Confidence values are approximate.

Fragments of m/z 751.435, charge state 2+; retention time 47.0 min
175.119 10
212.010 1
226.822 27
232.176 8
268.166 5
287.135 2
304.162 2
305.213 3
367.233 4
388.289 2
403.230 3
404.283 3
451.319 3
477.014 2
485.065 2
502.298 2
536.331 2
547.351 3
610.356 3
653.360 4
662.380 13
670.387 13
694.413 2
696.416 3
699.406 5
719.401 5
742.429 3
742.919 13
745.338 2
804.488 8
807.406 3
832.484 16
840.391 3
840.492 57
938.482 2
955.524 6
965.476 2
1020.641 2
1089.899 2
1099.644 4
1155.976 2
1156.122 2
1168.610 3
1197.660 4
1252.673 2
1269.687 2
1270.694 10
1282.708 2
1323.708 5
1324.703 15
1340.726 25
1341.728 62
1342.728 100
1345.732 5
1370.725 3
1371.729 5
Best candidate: NK[TMTpro]DGIPAVVER
Conf.: confident, 99%
Molecular formula: C59[13C]7H113N17[15N]2O20
Bond coverage: 9 of 10
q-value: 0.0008
Order not shown by the fragments: P6-A7
Explained peaks: 175.119 = y1+ | 304.162 = y2+ | 403.230 = y3+ | 502.298 = y4+ | 670.387 = y6+ | 840.492 = y8+ | 955.524 = y9+ | 694.413 = y10++ | 547.351 = b2+ | 662.380 = b3+ | 719.401 = b4+ | 832.484 = b5+ | 1099.644 = b8+ | 287.135 = y2-NH3+ | 653.360 = y6-NH3+ | 804.488 = a5+ | 742.429 = precursor-H2O++ | 742.919 = precursor-NH3++ | 268.166 = internal-GIP | 367.233 = internal-PAVV | 305.213 = cleaved tag

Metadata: Protease: trypsin. Run on Orbitrap Fusion Lumos.